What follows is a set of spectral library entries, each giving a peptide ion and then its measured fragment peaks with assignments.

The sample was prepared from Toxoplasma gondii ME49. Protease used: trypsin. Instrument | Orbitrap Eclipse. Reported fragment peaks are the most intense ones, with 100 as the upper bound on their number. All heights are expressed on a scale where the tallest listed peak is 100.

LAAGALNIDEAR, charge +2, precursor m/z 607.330
86.10(32.37) (immonium L/I)
101.07(3.35) (internal-AG-CO)
104.05(2.80)
110.07(16.66)
111.51(1.79)
113.95(1.78)
115.09(4.29)
120.08(7.19)
122.35(2.36)
126.05(2.49)
127.09(3.53)
129.07(5.29) (internal-AG)
129.10(12.32)
130.06(2.46)
130.09(4.59)
136.08(9.34)
141.10(2.28)
144.07(8.09)
147.11(4.73)
155.08(7.98)
157.06(2.77)
157.13(43.31) (a2)
169.10(4.98)
175.12(18.36) (y1)
181.50(10.75)
183.15(5.91)
185.13(57.62) (b2)
189.09(5.94)
197.13(2.80)
199.07(5.95)
200.10(18.04) (internal-AAG)
211.14(8.04)
212.10(4.92)
214.12(3.82)
217.08(3.21)
226.12(5.72)
228.13(3.67) (internal-LN)
240.14(3.21)
242.15(5.51) (internal-GAL)
243.14(4.50)
246.16(13.34) (y2)
256.09(4.64)
256.17(4.34) (b3)
258.14(6.01)
260.14(3.90)
268.17(5.62)
269.12(3.66)
271.14(10.89) (internal-AAGA)
285.19(8.65) (a4)
313.19(14.62) (b4)
326.17(5.31)
339.20(4.36)
356.23(8.69) (a5)
375.20(14.58) (y3)
384.22(9.00) (b5)
388.20(4.89)
388.25(3.25)
396.66(7.54)
410.21(6.75)
439.22(4.31)
451.24(7.68) (y8^2+)
485.27(5.27)
490.23(29.71) (y4)
570.31(4.44)
592.79(8.56)
598.29(6.70)
603.31(23.35) (y5)
616.35(10.50)
632.31(4.91)
636.26(4.40)
639.32(4.49)
667.84(3.62)
678.33(3.98)
683.25(7.32)
691.36(4.36)
695.34(4.55)
700.32(10.98) (y6-NH3)
717.35(81.98) (y6)
763.42(6.20)
768.35(5.47)
774.38(6.12)
775.38(9.43)
801.43(5.21)
820.30(7.89)
826.39(4.73)
830.44(70.31) (y7)
832.43(4.48)
867.40(4.43)
888.46(3.41)
893.39(4.03)
901.48(32.69) (y8)
939.47(3.52)
958.50(78.76) (y9)
1029.53(100.00) (y10)
1047.50(5.33)
1100.57(25.12) (y11)
1108.56(5.82)
1110.57(3.48)
Certainty: 99%

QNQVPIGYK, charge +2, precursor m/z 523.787
84.04(31.84) (immonium Q-NH3)
84.08(15.60) (immonium K-NH3)
86.10(42.58) (immonium L/I)
101.07(13.84) (a1)
102.05(12.81)
105.41(6.90)
122.82(6.02)
125.18(6.82)
129.10(33.42) (y1-H2O)
130.09(14.06) (y1-NH3)
136.08(12.76) (immonium Y)
147.11(22.68) (y1)
173.13(12.13)
175.12(15.94)
181.06(10.38)
181.52(14.49)
183.11(15.34)
183.15(7.80)
187.14(16.58)
197.13(7.60) (internal-VP)
226.08(19.69) (b2-NH3)
238.12(8.83)
243.11(18.53) (b2)
262.15(23.85)
268.17(10.31) (internal-PIG)
310.18(10.00) (y2)
353.16(8.35) (b3-H2O)
354.14(40.04) (b3-NH3)
363.32(6.68)
367.20(24.76) (y3)
380.20(11.34)
391.16(15.89)
408.19(8.40)
452.23(12.83) (b4-H2O)
506.27(9.63)
514.78(50.44) (precursor-H2O^2+)
521.25(12.77)
577.33(100.00) (y5)
591.31(11.21)
652.30(6.97)
662.35(13.85)
676.40(17.92) (y6)
704.40(8.72)
719.38(8.18) (b7-H2O)
759.40(15.58)
787.43(10.09) (y7-NH3)
804.46(7.72) (y7)
835.12(8.19)
846.45(19.32)
933.47(18.42)
Certainty: 99%

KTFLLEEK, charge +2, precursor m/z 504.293
84.04(17.88) (immonium E-H2O)
84.08(100.00) (immonium K-NH3)
86.10(61.82) (immonium L/I)
120.08(18.91) (immonium F)
129.10(96.63) (y1-H2O)
130.09(18.82) (y1-NH3)
135.98(13.79)
136.08(15.52)
147.11(26.10) (y1)
147.48(13.20)
158.15(13.85)
161.54(13.38)
175.12(13.62)
181.52(21.39)
199.18(31.03)
205.14(14.45)
258.14(24.01) (y2-H2O)
363.68(14.23)
387.19(23.21) (y3-H2O)
495.78(15.75) (precursor-NH3^2+)
501.89(16.56)
631.36(22.35) (y5)
717.33(16.14)
778.43(29.44) (y6)
879.48(60.21) (y7)
Certainty: 99%

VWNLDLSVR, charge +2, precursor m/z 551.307
84.08(5.15)
86.10(36.52) (immonium L/I)
88.04(1.76) (immonium D)
102.70(1.61)
110.07(3.24)
116.07(1.80)
120.08(8.24)
127.09(30.79)
129.10(3.30)
130.10(1.71)
132.08(2.96)
136.07(2.20)
147.11(6.14)
159.09(9.34) (immonium W)
169.10(3.17)
170.06(2.16)
175.12(7.15) (y1)
185.17(2.80)
187.09(10.68)
187.11(100.00)
187.14(9.45)
197.13(4.44)
200.14(2.31)
201.12(1.82)
211.15(2.30)
215.10(54.15)
215.14(15.65)
226.15(2.57)
244.17(31.37)
258.16(17.91) (a2)
276.13(3.70)
284.10(2.08)
286.16(13.83) (b2)
298.18(4.56)
301.13(3.43)
301.19(3.62)
310.21(3.65)
316.19(5.99)
328.19(8.32)
345.21(15.25)
361.22(4.48) (y3)
400.20(4.04) (b3)
411.22(3.71)
411.27(3.57)
429.23(3.22) (internal-LDLS)
435.28(4.48)
440.28(2.35)
458.30(2.91)
474.30(17.71) (y4)
484.75(3.31)
493.26(3.91) (y8-NH3^2+)
495.30(2.77)
512.31(3.96)
525.31(2.33)
530.32(4.35)
559.34(17.86)
589.33(19.86) (y5)
608.38(4.01)
626.40(3.49)
630.35(1.96)
655.42(3.31)
672.43(16.19)
673.43(26.39)
702.41(20.10) (y6)
712.37(2.15)
713.37(2.69)
755.47(3.40)
773.48(21.03)
774.48(51.27)
784.47(4.14)
799.43(7.68) (y7-NH3)
816.46(77.05) (y7)
868.54(2.29)
869.55(9.55)
886.56(9.02)
887.56(44.17)
985.52(4.40) (y8-NH3)
1002.53(12.45) (y8)
Certainty: 99%

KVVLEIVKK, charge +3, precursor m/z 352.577
84.04(14.23) (immonium E-H2O)
84.08(100.00) (immonium K-NH3)
86.10(72.31) (immonium L/I)
101.11(4.83) (a1)
102.05(20.53) (immonium E)
107.01(2.80)
112.09(3.06)
114.05(3.15)
115.09(4.42)
120.08(6.92)
128.11(3.03)
129.10(96.44) (y1-H2O)
130.05(2.97)
130.09(10.39) (y1-NH3)
136.08(7.95)
138.78(3.05)
147.11(19.01) (y1)
148.89(5.44)
148.90(12.85)
148.92(8.73)
158.09(4.28)
171.15(9.99)
173.13(3.95)
175.12(14.50)
183.15(22.18)
185.10(3.97)
185.16(13.76)
195.11(3.10)
197.13(3.70)
211.14(12.66) (b2-NH3)
213.16(5.63)
215.14(10.14)
226.15(3.90)
228.17(14.69) (b2)
243.13(12.12)
244.17(12.32)
257.20(5.76) (y2-H2O)
273.12(3.46)
275.21(21.14) (y2)
286.13(9.83)
303.14(5.76)
305.14(3.41)
309.23(5.85) (b3-H2O)
310.21(12.43) (b3-NH3)
313.65(20.18)
317.84(4.17)
318.17(4.56)
327.24(10.63) (b3)
332.18(6.10)
338.18(10.17)
342.20(6.26) (internal-VLE)
356.22(4.84) (internal-LEI)
359.24(3.37)
369.22(4.12)
374.28(17.76) (y3)
391.20(7.57)
412.33(7.63) (a4)
416.26(5.66)
423.30(6.22) (b4-NH3)
440.32(5.27) (b4)
487.36(7.97) (y4)
492.23(4.05)
503.29(4.54)
504.29(5.18)
541.33(5.09)
591.32(3.40)
598.39(4.62) (y5-H2O)
605.33(6.10)
616.40(6.20) (y5)
729.49(5.92) (y6)
933.36(3.58)
Certainty: 99%

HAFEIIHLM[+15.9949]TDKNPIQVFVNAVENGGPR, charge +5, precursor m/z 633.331
110.07(14.61) (immonium H)
119.60(2.26)
120.08(18.80) (immonium F)
120.09(4.03)
136.08(5.82)
143.12(4.52)
147.11(3.80)
175.12(5.81) (y1)
181.11(3.47) (a2)
183.15(7.06)
199.18(4.69)
201.12(9.63) (internal-VE-CO)
209.10(14.17) (b2)
214.12(3.91) (internal-VN)
228.13(6.26) (internal-QV)
229.12(5.01) (internal-VE)
247.14(4.88) (internal-VF)
255.14(8.46) (y2-NH3)
272.17(9.95) (y2)
329.19(6.99) (y3)
339.20(9.37) (internal-PIQ)
386.21(23.07) (y4)
424.73(3.84) (b7^2+)
432.22(3.90)
473.04(3.70)
483.24(3.84) (y5-NH3)
500.26(48.97) (y5)
572.28(4.95)
583.98(4.38)
587.29(4.63)
592.97(5.70) (b15^3+)
598.30(4.30) (b5)
611.29(13.65) (y6-H2O)
612.28(21.41) (y6-NH3)
615.29(5.35)
616.32(5.42)
623.33(4.56)
629.30(100.00) (y6)
629.98(6.08)
635.66(12.95) (b16^3+)
643.29(4.26)
659.35(5.22)
663.01(8.04)
663.34(10.62)
668.68(23.36) (b17^3+)
675.68(5.07)
684.69(4.37)
685.02(7.23)
706.71(4.33)
708.37(12.59)
711.36(8.00)
712.04(8.18)
717.71(24.43) (b18^3+)
718.04(38.92) (b18^3+ 13C)
728.37(19.09) (y7)
730.72(5.29)
750.73(16.58) (b19^3+)
756.37(5.14)
768.05(7.59)
774.07(4.76)
779.74(6.98)
783.40(6.27)
783.89(5.99) (b13^2+)
784.38(6.36)
788.74(11.57) (b20^3+)
789.08(21.51) (b20^3+ 13C)
799.40(8.54) (y8)
801.43(5.80)
806.75(5.59)
812.42(10.13) (b21^3+)
848.45(6.02) (b7)
857.43(5.27)
888.96(8.40) (b15^2+)
1002.52(6.46) (b17^2+)
1039.66(9.35)
Certainty: 99%